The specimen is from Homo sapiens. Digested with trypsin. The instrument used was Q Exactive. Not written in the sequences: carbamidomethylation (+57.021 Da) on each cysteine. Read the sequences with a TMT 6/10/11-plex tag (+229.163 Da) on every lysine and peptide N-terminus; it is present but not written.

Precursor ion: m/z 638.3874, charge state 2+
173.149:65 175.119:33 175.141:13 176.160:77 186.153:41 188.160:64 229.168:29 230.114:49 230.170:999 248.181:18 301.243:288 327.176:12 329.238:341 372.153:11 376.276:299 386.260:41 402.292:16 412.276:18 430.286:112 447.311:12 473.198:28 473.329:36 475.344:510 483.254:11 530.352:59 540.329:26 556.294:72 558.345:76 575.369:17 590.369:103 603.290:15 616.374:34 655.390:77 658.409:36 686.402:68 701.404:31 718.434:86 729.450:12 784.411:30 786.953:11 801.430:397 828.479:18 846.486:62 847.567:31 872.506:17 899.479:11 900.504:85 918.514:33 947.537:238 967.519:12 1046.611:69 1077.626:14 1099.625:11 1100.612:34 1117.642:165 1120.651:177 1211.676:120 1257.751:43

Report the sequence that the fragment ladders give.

Precursor m/z = 638.3874, charge = 2+, neutral mass = 1274.760 Da.

y fragments, read from the C-terminus, starting with one water and one proton (19.018):
y1 376.276: +357.258 = K(+229.16)
y2 475.344: +99.068 = V
y3 590.369: +115.025 = D
y4 718.434: +128.065 = Q
y5 846.486: +128.052 = Q
y6 947.537: +101.051 = T
Final y -> MH+: 328.23 = V with the terminal +229.16

The b series is read from the N-terminus and starts from a proton (1.007):
b1 329.238: +328.231 = V with the terminal +229.16
b2 430.286: +101.048 = T
b3 558.345: +128.059 = Q
b4 686.402: +128.057 = Q
b5 801.430: +115.028 = D
b6 900.504: +99.074 = V
Whole peptide (MH+, less water) minus the last b ion: 357.25 = K(+229.16)

So the match is VTQQDVK, and its mass works out to 1274.760 Da.

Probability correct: 99%
Fragment assignments:
y1 376.276
y2 475.344
y3 590.369
y4 718.434
y5 846.486
y6 947.537
b1 329.238
b2 430.286
b3 558.345
b4 686.402
b5 801.430
b6 900.504
y4-NH3 701.404
y5-H2O 828.479
b2-H2O 412.276
b3-H2O 540.329
b5-NH3 784.411
a1 301.243
a2 402.292
a3 530.352
a4 658.409
a6 872.506
internal-TQ 230.114
internal-QQD 372.153
internal-TQQD 473.198
cleaved tag 230.170